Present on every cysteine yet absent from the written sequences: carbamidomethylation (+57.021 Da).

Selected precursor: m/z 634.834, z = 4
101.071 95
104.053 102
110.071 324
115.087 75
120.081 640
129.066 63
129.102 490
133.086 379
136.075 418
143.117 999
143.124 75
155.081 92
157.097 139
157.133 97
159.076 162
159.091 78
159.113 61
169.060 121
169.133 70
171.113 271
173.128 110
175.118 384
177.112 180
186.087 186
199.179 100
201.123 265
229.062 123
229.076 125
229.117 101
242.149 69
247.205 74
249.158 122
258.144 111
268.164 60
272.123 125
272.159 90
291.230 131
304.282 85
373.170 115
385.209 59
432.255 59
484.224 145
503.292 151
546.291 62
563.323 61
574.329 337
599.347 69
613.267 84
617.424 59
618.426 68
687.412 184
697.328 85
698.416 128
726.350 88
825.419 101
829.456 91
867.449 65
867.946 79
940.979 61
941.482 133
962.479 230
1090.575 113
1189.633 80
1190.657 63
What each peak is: 143.117 a2; 120.081 F immonium; 175.118 y1; 110.071 H immonium; 171.113 b2; 962.479 y8; 484.224 y4; 941.482 y17^2 13C; 272.123 int GVD; 373.170 int TGVD; 1090.575 y9; 258.144 int TGV; 825.419 y7; 272.159 b3; 726.350 y6; 613.267 y5; 1189.633 y10; 867.946 y16^2 13C; 867.449 y16^2; 940.979 y17^2; 385.209 int GVDL
Putative IDs:
- GITGVDLFGTTDAVVKHVLEGHDR (prob. 99%)
Chemical formula: C111H178N32O36 | Monoisotopic mass: 2535.3082 Da | Share of listed intensity explained: 43% | Taxon: Homo sapiens | Order taken from the database: G1-I2, G4-L7, G9-V14, G21-D23

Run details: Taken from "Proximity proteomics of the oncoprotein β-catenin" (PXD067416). Origin (species): Homo sapiens. Sample conditions: strain: HEK293T; material: cells, streptavidin pull-down of biotinylated proteins; treatment: biotin; dose: 500 µM biotin; time: 3 h biotin labelling; medium: DMEM with 10% fetal bovine serum. Proteins were proteolysed with trypsin. Note that the data were acquired on LTQ Orbitrap Velos with HCD fragmentation.